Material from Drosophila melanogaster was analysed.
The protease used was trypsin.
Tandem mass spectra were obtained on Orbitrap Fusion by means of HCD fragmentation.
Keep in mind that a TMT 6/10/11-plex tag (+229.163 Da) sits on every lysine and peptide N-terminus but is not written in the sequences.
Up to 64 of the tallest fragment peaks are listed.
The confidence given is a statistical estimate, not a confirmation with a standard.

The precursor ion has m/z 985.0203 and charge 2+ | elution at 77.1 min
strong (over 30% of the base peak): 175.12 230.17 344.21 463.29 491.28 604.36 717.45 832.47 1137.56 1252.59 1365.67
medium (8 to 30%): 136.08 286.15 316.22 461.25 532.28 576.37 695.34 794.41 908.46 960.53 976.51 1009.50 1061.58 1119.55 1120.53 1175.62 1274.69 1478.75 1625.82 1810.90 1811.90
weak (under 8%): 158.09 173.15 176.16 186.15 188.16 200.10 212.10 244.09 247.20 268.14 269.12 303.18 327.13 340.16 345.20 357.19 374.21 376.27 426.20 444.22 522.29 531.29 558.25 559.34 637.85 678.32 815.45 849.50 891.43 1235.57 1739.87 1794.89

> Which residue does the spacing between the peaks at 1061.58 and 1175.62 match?
For a gap of 114.04, the match is asparagine (N), with residue mass 114.04.

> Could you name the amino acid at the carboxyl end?
It is arginine (R).

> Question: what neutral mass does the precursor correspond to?
In daltons, 1968.026, from (m/z − 1.00728) × 2.

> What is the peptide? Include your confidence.
NFILDQTNVYASAQR [confident]

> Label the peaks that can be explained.
b2 (491.28); y10 (1137.56); b1 (344.21); b3 (604.36); intact tag (230.17); b5 (832.47); a2 (463.29); y12 (1365.67); b4 (717.45); y11 (1252.59); y1 (175.12); a3 (576.37); y13 (1478.75); b8 (1175.62); y6 (695.34); y9 (1009.50); y10-NH3 (1120.53); b6 (960.53); a1 (316.22); y5 (532.28); y8 (908.46); y10-H2O (1119.55); y2-NH3 (286.15); parent-NH3++ (976.51); y4 (461.25); y14 (1625.82); b9 (1274.69); y7 (794.41); b7 (1061.58); imm. Y (136.08); y8-NH3 (891.43); y6-NH3 (678.32); y2 (303.18); y3 (374.21); y1-NH3 (158.09); b5-NH3 (815.45); y3-NH3 (357.19); y11-NH3 (1235.57); internal DQ (244.09); internal AQ (200.10); y4-NH3 (444.22)

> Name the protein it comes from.
Uncharacterized protein, isoform C (Dmel\CG30122, E1JGL8), residues 787 to 801; it is shared, with other genes numbering 4.

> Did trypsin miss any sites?
Missed cleavages: none.